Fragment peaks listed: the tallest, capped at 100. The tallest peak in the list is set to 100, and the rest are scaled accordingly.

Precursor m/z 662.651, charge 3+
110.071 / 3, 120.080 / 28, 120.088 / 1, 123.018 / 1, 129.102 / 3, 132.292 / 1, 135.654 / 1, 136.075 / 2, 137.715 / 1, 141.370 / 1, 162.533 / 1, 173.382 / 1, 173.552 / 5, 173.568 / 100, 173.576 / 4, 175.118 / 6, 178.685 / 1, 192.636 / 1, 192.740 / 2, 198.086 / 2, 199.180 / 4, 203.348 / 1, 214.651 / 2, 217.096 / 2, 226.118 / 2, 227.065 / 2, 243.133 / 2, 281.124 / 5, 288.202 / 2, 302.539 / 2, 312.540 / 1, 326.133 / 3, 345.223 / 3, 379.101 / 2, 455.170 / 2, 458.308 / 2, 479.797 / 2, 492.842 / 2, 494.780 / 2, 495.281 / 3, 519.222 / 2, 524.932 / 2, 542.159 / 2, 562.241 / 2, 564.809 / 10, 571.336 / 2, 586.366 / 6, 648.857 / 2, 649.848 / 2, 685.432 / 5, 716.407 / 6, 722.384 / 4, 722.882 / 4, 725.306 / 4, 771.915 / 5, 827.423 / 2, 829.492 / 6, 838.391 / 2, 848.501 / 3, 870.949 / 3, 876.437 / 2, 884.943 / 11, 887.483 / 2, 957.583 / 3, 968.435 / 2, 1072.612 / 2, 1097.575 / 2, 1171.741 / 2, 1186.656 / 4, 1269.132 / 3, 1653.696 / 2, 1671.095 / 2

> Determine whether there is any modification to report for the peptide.
Yes - phosphorylation on S2.

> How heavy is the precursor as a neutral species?
Subtract 1.00728 from the m/z and multiply the result by 3: 1984.931 Da.

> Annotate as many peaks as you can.
175.118 = y1, 288.202 = y2, 716.407 = y5, 829.492 = y6, 957.583 = y7, 1072.612 = y8, 1186.656 = y9, 722.384 = y11²⁺, 771.915 = y12²⁺, 192.636 = y3-NH3²⁺, 648.857 = y10-H2O²⁺, 827.423 = y13-H2O²⁺, 870.949 = y14-H3PO4²⁺, 217.096 = b2-H3PO4, 120.080 = imm. F, 722.882 = y11²⁺ 13C

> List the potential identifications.
- FS[Phospho]EVEQNDKLEWLIR, very high

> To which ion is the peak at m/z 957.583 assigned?
What appears at m/z 957.583 is y7, namely the last 7 residues (KLEWLIR), charge 1+.

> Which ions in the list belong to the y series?
y1, y2, y5, y6, y7, y8, y9, y11 and y12.